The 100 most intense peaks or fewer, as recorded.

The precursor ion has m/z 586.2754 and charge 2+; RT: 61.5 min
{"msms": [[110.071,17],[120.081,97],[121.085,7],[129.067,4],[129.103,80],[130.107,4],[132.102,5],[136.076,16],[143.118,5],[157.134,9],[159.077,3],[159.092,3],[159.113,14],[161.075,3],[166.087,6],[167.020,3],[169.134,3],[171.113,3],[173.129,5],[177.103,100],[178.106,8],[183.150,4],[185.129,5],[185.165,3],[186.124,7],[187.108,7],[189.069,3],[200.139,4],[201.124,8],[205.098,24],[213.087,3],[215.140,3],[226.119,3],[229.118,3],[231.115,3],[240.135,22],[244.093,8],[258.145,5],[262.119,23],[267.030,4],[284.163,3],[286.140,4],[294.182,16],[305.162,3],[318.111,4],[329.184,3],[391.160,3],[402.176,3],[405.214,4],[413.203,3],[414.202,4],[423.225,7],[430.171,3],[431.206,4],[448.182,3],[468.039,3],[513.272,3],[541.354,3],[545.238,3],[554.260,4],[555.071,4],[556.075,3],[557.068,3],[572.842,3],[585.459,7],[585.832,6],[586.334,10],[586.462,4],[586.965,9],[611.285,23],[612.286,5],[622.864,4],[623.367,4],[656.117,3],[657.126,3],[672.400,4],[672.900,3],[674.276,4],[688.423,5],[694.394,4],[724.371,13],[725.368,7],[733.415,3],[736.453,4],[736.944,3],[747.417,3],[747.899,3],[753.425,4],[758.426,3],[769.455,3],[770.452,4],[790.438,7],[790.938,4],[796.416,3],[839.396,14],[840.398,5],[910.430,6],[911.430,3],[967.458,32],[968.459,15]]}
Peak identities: 166.09 (y(1)+ +F) | 294.18 (y(2)+ +K) | 423.23 (y(3)+ +E) | 554.26 (y(4)+ +M) | 611.29 (y(5)+ +G) | 724.37 (y(6)+ +I) | 839.40 (y(7)+ +D) | 910.43 (y(8)+ +A) | 967.46 (y(9)+ +G) | 205.10 (b(2)+ +GF) | 262.12 (b(3)+ +G) | 448.18 (b(5)+ +AD) | 405.21 (y(3)-H2O+) | 430.17 (b(5)-H2O+) | 177.10 (a(2)+) | 129.07 (internal GA) | 143.12 (internal IG-CO) | 161.08 (internal GM-CO) | 171.11 (internal IG) | 189.07 (internal GM) | 201.12 (internal DI-CO) | 229.12 (internal DI) | 240.14 (internal EK-H2O) | 244.09 (internal GAD) | 258.15 (internal EK) | 286.14 (internal DIG) | 318.11 (internal GME) | 391.16 (internal FGAD) | 120.08 (Imm-F) | 121.09 (Imm-F isotope) | 178.11 (a(2)+ isotope) | 612.29 (y(5)+ isotope) | 725.37 (y(6)+ isotope) | 840.40 (y(7)+ isotope) | 911.43 (y(8)+ isotope) | 968.46 (y(9)+ isotope)
Best match: GFGADIGMEKF - 0.99
PTMs: none
Elemental formula: C53H78N12O16S
Theoretical neutral mass: 1170.5379 Da
Precursor error: -1.4 ppm
Intensity explained: 57%
Bond coverage: 9 of 10
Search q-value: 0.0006
Precursor neutral mass: 1170.536 Da

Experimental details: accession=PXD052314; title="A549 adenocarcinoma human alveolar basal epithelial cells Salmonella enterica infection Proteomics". Species listed for the study: Escherichia coli and Homo sapiens. Experimental condition: strain: A549; material: cells. Digestion enzyme: none used. Data were collected with HCD fragmentation on Orbitrap Exploris 480.